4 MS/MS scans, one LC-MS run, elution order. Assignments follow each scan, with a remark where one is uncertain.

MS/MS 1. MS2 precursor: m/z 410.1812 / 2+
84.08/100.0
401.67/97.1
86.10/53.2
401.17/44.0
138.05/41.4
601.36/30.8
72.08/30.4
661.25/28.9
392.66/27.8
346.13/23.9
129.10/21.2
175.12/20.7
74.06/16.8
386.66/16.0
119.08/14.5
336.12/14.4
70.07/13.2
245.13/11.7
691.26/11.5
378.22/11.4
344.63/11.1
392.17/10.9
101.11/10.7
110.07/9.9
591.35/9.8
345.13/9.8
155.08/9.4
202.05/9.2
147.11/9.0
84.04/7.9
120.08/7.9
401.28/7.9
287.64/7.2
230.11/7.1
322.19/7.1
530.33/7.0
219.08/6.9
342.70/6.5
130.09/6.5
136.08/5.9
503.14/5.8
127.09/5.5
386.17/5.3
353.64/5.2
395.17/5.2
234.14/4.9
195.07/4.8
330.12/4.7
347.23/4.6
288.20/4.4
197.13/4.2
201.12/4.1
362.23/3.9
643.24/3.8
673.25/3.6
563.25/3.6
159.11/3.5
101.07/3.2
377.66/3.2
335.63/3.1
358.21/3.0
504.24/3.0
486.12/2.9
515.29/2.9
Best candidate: no peptide assigned

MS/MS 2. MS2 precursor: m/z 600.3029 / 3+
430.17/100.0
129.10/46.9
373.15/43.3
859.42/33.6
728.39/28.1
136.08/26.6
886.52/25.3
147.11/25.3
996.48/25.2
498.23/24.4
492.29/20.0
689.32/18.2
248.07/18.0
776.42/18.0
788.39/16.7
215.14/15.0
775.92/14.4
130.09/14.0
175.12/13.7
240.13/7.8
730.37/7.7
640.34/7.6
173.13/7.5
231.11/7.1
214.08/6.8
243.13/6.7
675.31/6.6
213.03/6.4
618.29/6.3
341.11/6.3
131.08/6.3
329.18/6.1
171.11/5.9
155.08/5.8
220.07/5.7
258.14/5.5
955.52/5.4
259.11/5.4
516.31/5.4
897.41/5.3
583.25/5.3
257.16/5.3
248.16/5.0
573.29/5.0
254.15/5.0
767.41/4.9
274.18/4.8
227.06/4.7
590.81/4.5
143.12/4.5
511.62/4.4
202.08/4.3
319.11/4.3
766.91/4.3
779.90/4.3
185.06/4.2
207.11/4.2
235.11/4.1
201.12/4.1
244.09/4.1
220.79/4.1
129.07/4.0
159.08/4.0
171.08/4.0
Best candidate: no confident match

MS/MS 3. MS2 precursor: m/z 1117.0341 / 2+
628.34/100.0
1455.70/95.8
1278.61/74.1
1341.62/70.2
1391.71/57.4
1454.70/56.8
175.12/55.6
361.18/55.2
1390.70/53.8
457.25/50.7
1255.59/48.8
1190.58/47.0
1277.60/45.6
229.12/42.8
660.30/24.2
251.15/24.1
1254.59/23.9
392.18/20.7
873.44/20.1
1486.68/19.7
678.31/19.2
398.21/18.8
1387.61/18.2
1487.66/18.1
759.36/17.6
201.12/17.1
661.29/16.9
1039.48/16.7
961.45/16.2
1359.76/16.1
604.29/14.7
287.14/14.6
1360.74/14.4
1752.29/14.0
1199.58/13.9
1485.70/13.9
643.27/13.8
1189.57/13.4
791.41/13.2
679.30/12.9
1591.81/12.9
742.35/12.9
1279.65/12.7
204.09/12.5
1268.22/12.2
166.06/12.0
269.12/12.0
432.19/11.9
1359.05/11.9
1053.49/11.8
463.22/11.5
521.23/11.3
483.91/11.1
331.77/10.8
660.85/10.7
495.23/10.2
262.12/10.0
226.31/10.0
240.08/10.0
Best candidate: no confident match
Part of the spectrum fits: DLYANTVLSGGTTM(ox)YPGIADR (2+), giving y1 175.12, b2 229.12, y3 361.18, b3 392.18, b4 463.22, y6 628.34, b6 678.31, y7 791.41, y9 1039.48, y13 1341.62, y14 1454.70

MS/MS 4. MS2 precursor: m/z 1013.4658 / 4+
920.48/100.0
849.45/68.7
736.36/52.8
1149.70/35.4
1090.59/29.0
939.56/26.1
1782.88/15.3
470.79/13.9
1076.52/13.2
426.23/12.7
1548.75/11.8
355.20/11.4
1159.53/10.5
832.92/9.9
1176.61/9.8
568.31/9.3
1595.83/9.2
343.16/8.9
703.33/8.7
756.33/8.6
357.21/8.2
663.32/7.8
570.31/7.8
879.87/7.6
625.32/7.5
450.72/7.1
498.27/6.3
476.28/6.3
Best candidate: no peptide assigned

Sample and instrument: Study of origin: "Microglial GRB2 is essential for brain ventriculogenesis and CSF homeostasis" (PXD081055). Taxonomy: Mus musculus. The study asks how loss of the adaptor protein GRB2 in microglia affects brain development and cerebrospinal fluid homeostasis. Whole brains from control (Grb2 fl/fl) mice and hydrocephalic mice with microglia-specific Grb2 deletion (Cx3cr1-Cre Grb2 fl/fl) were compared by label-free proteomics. Recorded for this sample: material: whole brain; genotype: microglia-specific Grb2 knockout (Cx3cr1-Cre Grb2 fl/fl); health: hydrocephalus. Digestion: trypsin. Instrument used: Q Exactive Plus. Fragmentation used: HCD.